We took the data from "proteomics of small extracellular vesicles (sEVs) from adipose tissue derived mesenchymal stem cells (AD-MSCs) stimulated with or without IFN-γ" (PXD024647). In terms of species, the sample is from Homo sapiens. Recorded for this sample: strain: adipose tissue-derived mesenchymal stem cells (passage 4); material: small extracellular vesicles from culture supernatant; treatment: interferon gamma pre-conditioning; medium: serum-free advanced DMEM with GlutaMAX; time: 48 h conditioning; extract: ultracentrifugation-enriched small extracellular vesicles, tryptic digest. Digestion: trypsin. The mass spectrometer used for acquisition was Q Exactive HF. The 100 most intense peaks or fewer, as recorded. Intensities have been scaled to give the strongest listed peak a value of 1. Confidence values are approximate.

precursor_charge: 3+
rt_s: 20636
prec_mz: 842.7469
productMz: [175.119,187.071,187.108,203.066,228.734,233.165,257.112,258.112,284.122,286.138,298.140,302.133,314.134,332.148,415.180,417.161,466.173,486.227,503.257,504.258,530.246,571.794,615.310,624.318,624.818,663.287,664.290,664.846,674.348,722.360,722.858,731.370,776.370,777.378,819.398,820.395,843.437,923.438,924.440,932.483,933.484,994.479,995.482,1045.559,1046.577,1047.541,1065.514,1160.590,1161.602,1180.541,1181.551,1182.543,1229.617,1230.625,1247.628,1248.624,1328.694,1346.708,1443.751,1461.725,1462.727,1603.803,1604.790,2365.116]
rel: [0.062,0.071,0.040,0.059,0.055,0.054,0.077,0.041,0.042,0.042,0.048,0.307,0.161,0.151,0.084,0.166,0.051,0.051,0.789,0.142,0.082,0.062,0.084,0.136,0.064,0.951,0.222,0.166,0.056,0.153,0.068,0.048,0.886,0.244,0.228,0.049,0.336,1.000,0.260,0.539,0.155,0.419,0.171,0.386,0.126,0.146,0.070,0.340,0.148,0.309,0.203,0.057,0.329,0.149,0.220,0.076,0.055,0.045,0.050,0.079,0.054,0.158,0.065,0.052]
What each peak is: y1 175.119, internal-DA 187.071, internal-SV 187.108, internal-DS 203.066, b2 257.112, internal-DSV-H2O 284.122, a3 286.138, internal-DSV 302.133, b3 314.134, y6²⁺ 332.148, b4 415.180, internal-DSVD 417.161, y5-NH3 486.227, y5 503.257, y5 iso1 504.258, b11-H2O²⁺ 571.794, b12-H2O²⁺ 615.310, b12²⁺ 624.318, b12²⁺ iso1 624.818, y6 663.287, y6 iso1 664.290, b13-H2O²⁺ 664.846, b14-H2O²⁺ 722.360, b14-H2O²⁺ iso1 722.858, b14²⁺ 731.370, y7 776.370, y7 iso1 777.378, b8 819.398, b8 iso1 820.395, y8 923.438, y8 iso1 924.440, b9 932.483, b9 iso1 933.484, y9 994.479, y9 iso1 995.482, b10 1045.559, y10 1065.514, b11 1160.590, b11 iso1 1161.602, y11 1180.541, y11 iso1 1181.551, b12-H2O 1229.617, b12-H2O iso1 1230.625, b12 1247.628, b12 iso1 1248.624, b13-H2O 1328.694, b13 1346.708, b14 1461.725, b14 iso1 1462.727, b16 1603.803
Match: [Formyl]-EVGTPHGIILDSVDAAFIC[Carbamidomethyl]PGSSR, tentative; else EVGT[Formyl]PHGIILDSVDAAFIC[Carbamidomethyl]PGSSR, doubtful
Measured neutral mass: 2525.219 Da